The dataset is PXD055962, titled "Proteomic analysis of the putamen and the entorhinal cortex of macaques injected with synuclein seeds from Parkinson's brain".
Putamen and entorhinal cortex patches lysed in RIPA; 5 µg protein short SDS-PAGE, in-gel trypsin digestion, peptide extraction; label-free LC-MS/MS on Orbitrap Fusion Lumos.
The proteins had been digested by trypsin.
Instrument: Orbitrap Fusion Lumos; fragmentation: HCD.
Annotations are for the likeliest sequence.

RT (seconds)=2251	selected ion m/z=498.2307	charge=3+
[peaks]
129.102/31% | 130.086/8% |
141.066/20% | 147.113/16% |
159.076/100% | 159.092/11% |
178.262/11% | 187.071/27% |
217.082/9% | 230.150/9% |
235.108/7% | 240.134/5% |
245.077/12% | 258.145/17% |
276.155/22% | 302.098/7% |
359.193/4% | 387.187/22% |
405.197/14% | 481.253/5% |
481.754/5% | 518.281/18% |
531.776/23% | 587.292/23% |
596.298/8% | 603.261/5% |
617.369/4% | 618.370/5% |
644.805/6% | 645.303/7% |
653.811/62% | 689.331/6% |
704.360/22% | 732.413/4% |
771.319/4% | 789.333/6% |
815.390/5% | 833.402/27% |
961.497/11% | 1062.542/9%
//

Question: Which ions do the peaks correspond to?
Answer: 129.102 y1-H2O | 130.086 y1-NH3 | 147.113 y1 | 159.076 a2 | 159.092 immonium W | 187.071 b2 | 217.082 int(DE-CO) | 230.150 int(TK) | 245.077 int(DE) | 258.145 y2-H2O | 276.155 y2 | 302.098 b3 | 359.193 int(ETK) | 387.187 y3-H2O | 405.197 y3 | 481.253 y7(2+) | 481.754 y7(2+) 13C | 518.281 y4 | 531.776 y8(2+) | 587.292 y9-H2O(2+) | 596.298 y9(2+) | 644.805 y10-H2O(2+) | 645.303 y10-NH3(2+) | 653.811 y10(2+) | 689.331 y11(2+) | 704.360 y5 | 771.319 b7-H2O | 789.333 b7 | 815.390 y6-H2O | 833.402 y6 | 961.497 y7 | 1062.542 y8

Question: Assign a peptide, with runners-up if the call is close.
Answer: DADETKEWIEEK
Assignment confidence: almost certain